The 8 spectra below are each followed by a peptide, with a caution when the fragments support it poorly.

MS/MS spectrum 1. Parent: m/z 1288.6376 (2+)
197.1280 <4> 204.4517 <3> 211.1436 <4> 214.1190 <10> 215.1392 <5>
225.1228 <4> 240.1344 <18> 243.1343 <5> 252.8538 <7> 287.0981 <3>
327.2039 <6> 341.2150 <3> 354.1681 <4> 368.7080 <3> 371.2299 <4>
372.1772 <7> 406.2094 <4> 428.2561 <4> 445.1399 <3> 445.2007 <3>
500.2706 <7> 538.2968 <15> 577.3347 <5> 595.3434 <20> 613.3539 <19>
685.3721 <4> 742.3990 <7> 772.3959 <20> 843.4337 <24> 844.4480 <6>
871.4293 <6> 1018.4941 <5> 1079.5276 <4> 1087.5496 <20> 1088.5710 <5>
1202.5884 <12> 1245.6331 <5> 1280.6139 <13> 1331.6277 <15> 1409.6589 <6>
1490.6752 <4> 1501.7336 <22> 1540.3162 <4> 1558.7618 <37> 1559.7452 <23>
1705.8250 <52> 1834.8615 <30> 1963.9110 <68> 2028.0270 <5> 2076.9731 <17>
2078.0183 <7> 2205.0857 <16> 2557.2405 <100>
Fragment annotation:
215.14: a2+
225.12: b2-H2O+
243.13: b2+
354.17: b3-H2O+
371.23: internal-LEK
372.18: b3+
500.27: b4+
538.30: y4+
595.34: b5-H2O+
613.35: b5+
685.37: y5+
742.40: b6+
772.40: y6+
843.43: y7+
871.43: b7+
1018.49: b8+
1087.55: y9+
1202.59: y10+
1245.63: b11+
1331.63: y11+
1501.73: y13+
1558.76: y14+
1705.83: y15+
1834.86: y16+
1963.91: y17+
2076.97: y18+
2205.09: y19+
Hits:
1) ELEKIEEFGGLEDMIASFSLYR: 0.99
Formula: C116H178N26O38S; Bond coverage: 15 of 21; Protein match: C2 domain-containing protein (NEMVEDRAFT_v1g98802, A7RZG6)

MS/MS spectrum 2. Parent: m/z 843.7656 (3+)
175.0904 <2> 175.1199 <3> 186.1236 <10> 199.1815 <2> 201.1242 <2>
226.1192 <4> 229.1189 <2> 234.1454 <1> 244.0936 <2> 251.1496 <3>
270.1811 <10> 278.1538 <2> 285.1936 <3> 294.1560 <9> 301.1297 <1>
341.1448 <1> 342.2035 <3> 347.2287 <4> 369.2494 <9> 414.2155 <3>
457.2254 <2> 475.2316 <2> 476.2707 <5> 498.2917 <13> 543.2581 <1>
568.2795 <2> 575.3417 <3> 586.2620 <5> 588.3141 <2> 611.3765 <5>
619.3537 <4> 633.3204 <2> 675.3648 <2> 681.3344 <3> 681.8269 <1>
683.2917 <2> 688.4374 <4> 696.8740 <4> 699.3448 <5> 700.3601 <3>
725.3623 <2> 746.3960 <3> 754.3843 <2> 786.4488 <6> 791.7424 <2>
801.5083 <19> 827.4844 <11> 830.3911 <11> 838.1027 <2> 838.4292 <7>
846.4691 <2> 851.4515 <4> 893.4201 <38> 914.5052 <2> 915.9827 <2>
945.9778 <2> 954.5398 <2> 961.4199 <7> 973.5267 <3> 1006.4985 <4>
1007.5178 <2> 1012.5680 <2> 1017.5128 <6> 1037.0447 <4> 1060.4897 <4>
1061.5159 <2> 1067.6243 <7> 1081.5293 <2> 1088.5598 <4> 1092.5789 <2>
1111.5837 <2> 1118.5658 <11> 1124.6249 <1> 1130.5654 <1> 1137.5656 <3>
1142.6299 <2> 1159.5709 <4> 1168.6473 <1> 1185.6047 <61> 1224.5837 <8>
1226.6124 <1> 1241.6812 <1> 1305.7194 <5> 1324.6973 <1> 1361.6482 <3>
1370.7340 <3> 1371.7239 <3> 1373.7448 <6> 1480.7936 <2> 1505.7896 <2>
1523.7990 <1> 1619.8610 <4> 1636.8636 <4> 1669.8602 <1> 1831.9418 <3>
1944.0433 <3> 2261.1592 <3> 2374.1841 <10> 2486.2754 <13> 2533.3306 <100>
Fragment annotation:
175.12: y1+
226.12: internal-PAG
229.12: b3++
244.09: internal-AGD
285.19: internal-VGK
294.16: b2+
341.14: internal-PAGD
457.23: b3+
543.26: internal-HYEI
586.26: b4+
633.32: y5+
681.33: b5-H2O+
699.34: b5+
746.40: y6+
791.74: y21+++
830.39: b6+
838.10: precursor-NH3+++
915.98: y17++
961.42: b7+
1017.51: y9+
1037.04: y19++
1060.49: b8+
1088.56: y10+
1118.57: y20++
1159.57: b9+
1185.60: y11+
1370.73: y13+
1944.04: y18+
Hits:
1) (carb)-LHYEIMMVVGKPAGDVIC(cam)QVAR: 0.85
Formula: C110H181N31O31S3; Bond coverage: 15 of 21; Protein match: UspA domain-containing protein (NEMVEDRAFT_v1g130660, A7ST34)

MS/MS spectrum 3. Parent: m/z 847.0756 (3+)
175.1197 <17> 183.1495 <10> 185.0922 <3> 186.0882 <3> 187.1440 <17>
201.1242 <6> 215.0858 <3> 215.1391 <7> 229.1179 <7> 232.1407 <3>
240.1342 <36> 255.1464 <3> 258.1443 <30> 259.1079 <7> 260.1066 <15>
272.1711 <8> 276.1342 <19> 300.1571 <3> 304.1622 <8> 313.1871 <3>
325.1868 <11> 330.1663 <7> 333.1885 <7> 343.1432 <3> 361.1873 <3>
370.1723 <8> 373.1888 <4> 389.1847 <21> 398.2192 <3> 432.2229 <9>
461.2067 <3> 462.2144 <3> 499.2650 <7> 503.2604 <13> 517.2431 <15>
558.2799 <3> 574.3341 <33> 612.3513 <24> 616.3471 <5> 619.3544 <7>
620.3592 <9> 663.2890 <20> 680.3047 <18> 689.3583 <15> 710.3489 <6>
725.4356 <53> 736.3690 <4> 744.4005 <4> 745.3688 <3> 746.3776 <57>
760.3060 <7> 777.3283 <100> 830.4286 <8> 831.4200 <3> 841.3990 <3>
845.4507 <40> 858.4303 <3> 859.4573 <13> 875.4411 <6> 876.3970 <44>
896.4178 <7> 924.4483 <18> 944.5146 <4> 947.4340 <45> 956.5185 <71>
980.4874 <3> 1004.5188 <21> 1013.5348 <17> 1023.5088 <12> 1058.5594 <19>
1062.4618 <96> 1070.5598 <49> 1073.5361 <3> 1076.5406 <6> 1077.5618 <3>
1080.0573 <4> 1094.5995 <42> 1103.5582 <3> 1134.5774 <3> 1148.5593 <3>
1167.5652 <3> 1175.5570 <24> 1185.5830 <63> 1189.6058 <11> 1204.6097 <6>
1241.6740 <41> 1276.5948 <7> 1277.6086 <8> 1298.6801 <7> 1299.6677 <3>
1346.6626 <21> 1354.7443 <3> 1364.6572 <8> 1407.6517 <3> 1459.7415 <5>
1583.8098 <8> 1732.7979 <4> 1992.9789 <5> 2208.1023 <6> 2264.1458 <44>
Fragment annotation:
175.12: y1+
240.13: b2-H2O+
258.14: b2+
300.16: internal-IDA
304.16: y2+
325.19: internal-PVQ
330.17: internal-TID
361.19: a3+
373.19: internal-LMQ
389.18: b3+
432.22: y3+
461.21: internal-MTID
503.26: y4+
517.24: b4+
558.28: b9-NH3++
663.29: y5+
680.30: b5+
760.31: y6-NH3+
777.33: y6+
841.40: precursor-NH3+++
876.40: y7+
947.43: y8+
1004.52: b8+
1062.46: y9+
1175.56: y10+
1276.59: y11+
1277.61: y11+ 13C
1346.66: b11-H2O+
1364.66: b11+
1407.65: y12+
1459.74: b12-H2O+
Hits:
1) (carb)-TLMQYKPVQMTIDAVNC(cam)AQER: 0.90
Formula: C106H175N31O35S3; Bond coverage: 17 of 20; Protein match: Perilipin (NEMVEDRAFT_v1g237612, A7SZB9)

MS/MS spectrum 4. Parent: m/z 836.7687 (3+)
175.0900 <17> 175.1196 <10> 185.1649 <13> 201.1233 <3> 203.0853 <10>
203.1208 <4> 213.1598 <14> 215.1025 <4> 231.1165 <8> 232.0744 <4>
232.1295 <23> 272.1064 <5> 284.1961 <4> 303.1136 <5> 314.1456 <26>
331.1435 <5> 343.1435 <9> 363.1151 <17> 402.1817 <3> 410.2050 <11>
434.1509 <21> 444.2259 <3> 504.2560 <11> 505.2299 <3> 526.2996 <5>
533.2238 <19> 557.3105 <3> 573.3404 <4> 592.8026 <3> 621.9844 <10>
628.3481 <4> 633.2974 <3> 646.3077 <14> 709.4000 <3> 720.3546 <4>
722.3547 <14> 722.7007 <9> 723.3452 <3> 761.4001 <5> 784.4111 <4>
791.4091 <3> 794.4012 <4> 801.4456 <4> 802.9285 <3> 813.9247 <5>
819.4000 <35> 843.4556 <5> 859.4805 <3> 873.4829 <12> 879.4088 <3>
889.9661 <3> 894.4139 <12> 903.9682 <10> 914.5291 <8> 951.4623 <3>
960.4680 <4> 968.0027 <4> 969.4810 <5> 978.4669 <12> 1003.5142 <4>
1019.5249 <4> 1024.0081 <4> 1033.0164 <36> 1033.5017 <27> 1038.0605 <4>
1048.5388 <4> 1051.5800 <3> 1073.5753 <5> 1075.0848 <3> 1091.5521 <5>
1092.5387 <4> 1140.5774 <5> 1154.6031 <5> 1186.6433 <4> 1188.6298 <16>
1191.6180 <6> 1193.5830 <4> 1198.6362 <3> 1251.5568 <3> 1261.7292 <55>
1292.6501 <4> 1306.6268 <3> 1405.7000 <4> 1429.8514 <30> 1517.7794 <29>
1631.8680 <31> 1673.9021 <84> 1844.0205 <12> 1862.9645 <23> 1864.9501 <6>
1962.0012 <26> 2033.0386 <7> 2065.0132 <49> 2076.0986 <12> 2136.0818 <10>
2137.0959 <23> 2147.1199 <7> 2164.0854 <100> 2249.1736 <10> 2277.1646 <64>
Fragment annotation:
175.09: a2+
203.09: b2+
215.10: y2-NH3+
232.13: y2+
284.20: internal-AVL
303.11: internal-AC(cam)A
331.14: internal-C(cam)AV
363.12: b3+
402.18: internal-AC(cam)AV
434.15: b4+
444.23: internal-C(cam)AVL
533.22: b5+
646.31: b6+
761.40: y13++
960.47: y8-NH3+
969.48: b9-H2O+
1024.01: b18-H2O++
1033.02: b18++
1038.06: y18++
1073.58: y19++
1186.64: b11+
1188.63: b21++
1862.96: y16+
2065.01: b18+
2136.08: a19+
2137.10: a19+ 13C
2164.09: b19+
2249.17: a20+
2277.16: b20+
Hits:
1) MAC(cam)AVLLLDKAPTFHHMQVLVN: 0.99
Formula: C112H182N30O29S3; Bond coverage: 11 of 21; Protein match: Vitellogenin (NEMVEDRAFT_v1g205229, A7S177)

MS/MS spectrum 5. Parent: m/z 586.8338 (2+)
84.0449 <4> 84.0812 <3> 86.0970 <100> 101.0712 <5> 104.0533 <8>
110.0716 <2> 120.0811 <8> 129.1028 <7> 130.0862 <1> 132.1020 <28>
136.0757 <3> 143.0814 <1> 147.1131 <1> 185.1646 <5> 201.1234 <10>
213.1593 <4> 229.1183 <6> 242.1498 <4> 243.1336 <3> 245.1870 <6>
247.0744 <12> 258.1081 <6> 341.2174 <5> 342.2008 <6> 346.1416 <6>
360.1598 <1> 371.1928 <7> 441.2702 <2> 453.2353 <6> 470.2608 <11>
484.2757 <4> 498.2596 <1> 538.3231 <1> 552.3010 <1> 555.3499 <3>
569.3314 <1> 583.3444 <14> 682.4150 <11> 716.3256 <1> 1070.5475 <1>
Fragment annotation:
84.04: Imm-E-H2O
86.10: Imm-L/I
101.07: Imm-Q
104.05: Imm-M
132.10: y1+
185.16: a2+
201.12: internal-DI-CO
213.16: b2+
229.12: internal-DI
242.15: internal-LQ
243.13: internal-EL
245.19: y2+
247.07: internal-MD
258.11: internal-QE
341.22: b3+
342.20: y3-H2O+
346.14: internal-VMD
360.16: internal-MDI
371.19: internal-LQE
453.24: b4-NH3+
470.26: b4+
484.28: internal-LQEL
555.35: a5+
583.34: b5+
682.42: b6+
Hits:
1) VLQELVMDIL: 0.99
Formula: C53H93N11O16S; Bond coverage: 7 of 9; Protein match: Coatomer subunit beta (NEMVEDRAFT_v1g124098, A7SMS0)

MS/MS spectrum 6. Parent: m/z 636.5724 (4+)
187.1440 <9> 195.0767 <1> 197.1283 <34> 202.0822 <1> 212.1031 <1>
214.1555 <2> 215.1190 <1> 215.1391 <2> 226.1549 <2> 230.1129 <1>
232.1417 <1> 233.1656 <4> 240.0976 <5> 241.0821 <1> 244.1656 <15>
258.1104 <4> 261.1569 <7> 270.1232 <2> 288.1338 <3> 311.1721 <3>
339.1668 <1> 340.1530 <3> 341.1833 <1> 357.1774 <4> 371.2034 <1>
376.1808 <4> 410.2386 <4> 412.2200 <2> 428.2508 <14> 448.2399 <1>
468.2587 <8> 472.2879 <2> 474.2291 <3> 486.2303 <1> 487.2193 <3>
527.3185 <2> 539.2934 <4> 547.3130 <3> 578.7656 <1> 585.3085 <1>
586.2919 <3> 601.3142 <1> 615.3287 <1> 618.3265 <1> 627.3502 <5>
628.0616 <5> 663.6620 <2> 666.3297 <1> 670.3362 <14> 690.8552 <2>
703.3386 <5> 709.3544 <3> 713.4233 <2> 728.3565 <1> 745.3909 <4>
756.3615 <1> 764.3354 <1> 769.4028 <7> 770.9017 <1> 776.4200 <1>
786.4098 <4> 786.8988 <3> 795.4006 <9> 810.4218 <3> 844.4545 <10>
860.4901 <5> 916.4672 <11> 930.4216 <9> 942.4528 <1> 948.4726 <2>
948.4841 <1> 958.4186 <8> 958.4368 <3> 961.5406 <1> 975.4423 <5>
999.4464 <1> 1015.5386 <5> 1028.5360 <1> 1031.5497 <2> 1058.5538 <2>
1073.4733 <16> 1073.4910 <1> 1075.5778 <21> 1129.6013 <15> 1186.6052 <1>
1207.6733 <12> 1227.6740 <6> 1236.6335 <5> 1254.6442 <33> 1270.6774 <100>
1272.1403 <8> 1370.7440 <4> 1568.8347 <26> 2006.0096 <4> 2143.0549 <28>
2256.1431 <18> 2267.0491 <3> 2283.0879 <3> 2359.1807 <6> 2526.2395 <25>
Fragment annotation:
270.12: b2-H2O+
288.13: b2+
428.25: y4-NH3+
578.77: b9-NH3++
666.33: b5+
764.34: b6-NH3+
776.42: y14-NH3++
786.41: y20+++
958.42: b7-NH3+
975.44: b7+
1207.67: y11+
1272.14: precursor++
1370.74: y12+
1568.83: y14+
2006.01: y17+
2143.05: y18+
2256.14: y19+
2267.05: b19-NH3+
Hits:
1) WTIHQDH(cam)PTYPGHARPFANIK: 0.40

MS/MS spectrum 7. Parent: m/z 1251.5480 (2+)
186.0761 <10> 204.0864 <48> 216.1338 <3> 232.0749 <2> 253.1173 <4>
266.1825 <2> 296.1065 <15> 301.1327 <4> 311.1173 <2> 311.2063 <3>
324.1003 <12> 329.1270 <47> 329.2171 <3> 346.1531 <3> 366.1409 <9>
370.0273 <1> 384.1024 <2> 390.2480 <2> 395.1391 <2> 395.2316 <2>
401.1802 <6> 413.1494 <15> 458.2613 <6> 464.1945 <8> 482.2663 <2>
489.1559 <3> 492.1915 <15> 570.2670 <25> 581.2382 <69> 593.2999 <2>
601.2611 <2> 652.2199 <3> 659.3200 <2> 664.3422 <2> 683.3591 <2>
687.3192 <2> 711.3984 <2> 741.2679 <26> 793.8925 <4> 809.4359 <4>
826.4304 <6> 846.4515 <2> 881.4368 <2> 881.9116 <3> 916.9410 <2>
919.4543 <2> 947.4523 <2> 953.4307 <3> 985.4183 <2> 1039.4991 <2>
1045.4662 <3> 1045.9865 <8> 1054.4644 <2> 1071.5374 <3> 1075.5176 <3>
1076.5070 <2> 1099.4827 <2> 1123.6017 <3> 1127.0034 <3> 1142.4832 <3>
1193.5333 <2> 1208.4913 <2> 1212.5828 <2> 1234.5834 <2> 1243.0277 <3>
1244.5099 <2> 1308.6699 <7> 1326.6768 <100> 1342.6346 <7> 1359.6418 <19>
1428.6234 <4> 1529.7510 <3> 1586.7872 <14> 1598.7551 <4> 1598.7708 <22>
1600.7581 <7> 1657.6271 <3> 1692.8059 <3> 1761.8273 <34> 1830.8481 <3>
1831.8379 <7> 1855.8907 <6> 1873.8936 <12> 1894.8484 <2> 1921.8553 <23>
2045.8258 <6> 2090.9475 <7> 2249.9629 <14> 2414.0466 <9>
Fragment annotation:
216.13: b2+
253.12: y2+
311.21: b3-H2O+
329.13: internal-C(cam)PA
329.22: b3+
395.14: y3-H2O+
413.15: y3+
458.26: b4+
489.16: internal-C(cam)PAC(cam)
492.19: internal-YC(cam)PA
581.24: y5+
741.27: y6+
846.45: b8+
1045.47: b19++
1075.52: b10+
1212.58: b11+
1243.03: precursor-NH3++
1598.77: b15+
1761.83: b16+
1921.86: b17+
2249.96: b20+
Hits:
1) SKLESTTVNDHESGIYC(cam)PAC(cam)YA: 0.99
Formula: C105H160N28O39S2; Bond coverage: 11 of 21; Protein match: Cysteine and glycine-rich protein (muscle Lim 1.2, I2G9D7)

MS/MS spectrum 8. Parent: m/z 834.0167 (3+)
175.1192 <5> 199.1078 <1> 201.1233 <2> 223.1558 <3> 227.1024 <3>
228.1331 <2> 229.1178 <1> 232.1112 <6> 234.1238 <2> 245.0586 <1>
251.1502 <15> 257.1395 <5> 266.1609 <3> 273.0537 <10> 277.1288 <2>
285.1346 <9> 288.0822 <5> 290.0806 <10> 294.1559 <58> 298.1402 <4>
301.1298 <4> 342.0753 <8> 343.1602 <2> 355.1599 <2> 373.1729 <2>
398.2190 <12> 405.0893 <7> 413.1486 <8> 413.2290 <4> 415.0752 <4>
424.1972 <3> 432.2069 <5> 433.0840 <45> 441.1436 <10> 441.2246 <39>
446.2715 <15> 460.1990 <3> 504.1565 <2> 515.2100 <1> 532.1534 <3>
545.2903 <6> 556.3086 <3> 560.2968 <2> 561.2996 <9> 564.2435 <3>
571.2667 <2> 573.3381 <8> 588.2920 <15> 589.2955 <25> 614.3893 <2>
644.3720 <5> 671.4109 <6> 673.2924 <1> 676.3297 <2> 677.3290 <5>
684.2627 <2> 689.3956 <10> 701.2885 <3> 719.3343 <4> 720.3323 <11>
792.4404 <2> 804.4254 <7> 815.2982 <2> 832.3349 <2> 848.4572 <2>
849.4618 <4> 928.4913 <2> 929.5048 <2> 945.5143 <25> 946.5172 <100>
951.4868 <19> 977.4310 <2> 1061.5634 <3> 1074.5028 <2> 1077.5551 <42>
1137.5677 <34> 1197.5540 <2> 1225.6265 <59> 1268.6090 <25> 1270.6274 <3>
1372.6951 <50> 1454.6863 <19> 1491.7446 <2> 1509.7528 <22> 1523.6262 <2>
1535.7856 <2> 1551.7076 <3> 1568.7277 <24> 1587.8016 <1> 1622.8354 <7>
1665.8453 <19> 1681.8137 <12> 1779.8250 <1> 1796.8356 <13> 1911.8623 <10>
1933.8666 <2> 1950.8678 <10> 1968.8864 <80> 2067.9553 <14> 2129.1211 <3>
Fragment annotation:
175.12: y1+
245.06: a2+
273.05: b2+
288.08: internal-GDD
343.16: internal-DIN
405.09: a3+
415.08: b3-H2O+
433.08: b3+
446.27: y4+
504.16: a4+
532.15: b4+
561.30: y5+
689.40: y6+
719.33: y11-NH3++
804.43: y7+
951.49: y8+
1137.57: y9+
1268.61: y10+
1454.69: y11+
1551.71: y12-NH3+
1568.73: y12+
1681.81: y13+
1779.83: y14-NH3+
1796.84: y14+
1911.86: y15+
1950.87: y16-H2O+
1968.89: y16+
2067.96: y17+
Hits:
1) C(pyrocam)EC(cam)VGDDINWMWFDKDGTLR: 0.75

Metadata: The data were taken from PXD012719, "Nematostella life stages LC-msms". The sample was prepared from Nematostella vectensis. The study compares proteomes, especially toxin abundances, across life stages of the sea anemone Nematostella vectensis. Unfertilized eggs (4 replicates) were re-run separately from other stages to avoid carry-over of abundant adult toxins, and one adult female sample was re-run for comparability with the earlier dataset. Protein cleavage by trypsin. The measurements were made on Q Exactive. Note that fragments of known charge are reported as if singly charged.